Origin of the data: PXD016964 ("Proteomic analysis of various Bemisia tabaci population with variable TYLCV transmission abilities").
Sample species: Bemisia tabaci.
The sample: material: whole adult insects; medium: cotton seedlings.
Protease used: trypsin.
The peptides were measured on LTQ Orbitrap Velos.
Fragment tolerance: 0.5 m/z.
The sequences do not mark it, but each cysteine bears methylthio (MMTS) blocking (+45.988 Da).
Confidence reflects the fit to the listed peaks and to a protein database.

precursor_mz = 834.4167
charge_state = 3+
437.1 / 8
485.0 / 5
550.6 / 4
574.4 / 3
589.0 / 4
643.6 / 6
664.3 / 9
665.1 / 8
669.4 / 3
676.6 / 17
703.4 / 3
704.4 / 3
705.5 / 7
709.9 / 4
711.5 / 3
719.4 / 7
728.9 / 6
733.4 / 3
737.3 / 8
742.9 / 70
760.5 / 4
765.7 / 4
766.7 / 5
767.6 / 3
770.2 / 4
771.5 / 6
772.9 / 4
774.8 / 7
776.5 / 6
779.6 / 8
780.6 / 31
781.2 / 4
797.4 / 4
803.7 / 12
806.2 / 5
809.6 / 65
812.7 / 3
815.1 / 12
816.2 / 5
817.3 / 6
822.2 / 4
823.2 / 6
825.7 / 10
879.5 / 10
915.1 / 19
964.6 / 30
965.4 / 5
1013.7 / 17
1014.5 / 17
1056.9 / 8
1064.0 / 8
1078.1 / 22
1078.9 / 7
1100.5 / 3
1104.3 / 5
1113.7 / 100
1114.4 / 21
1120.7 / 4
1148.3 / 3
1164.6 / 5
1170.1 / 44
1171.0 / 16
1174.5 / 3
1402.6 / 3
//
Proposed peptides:
1) DDKERAEAAIEVETAEAVVQAISG (secure, 99%)
Molecular formula: C104H173N29O42
Theoretical neutral mass: 2500.2293 Da
Error: -0.4 ppm
Explained intensity: 63%
Cleavages seen: 13 of 23
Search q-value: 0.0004
Organism: Bemisia tabaci
Order not fixed by the main ion series: D1-I10, E11-V12
Peak labels:
| m/z | ion |
|---|---|
| 574.4 | y6+ |
| 664.3 | b12++ |
| 676.6 | b19+++ |
| 728.9 | b13++ |
| 742.9 | b21+++ |
| 779.6 | b14++ |
| 780.6 | b22+++ |
| 809.6 | b23+++ |
| 815.1 | b15++ |
| 879.5 | b16++ |
| 915.1 | b17++ |
| 964.6 | b18++ |
| 1014.5 | b19++ |
| 1078.1 | b20++ |
| 1113.7 | b21++ |
| 1170.1 | b22++ |
| 1174.5 | y12+ |
| 1402.6 | y14+ |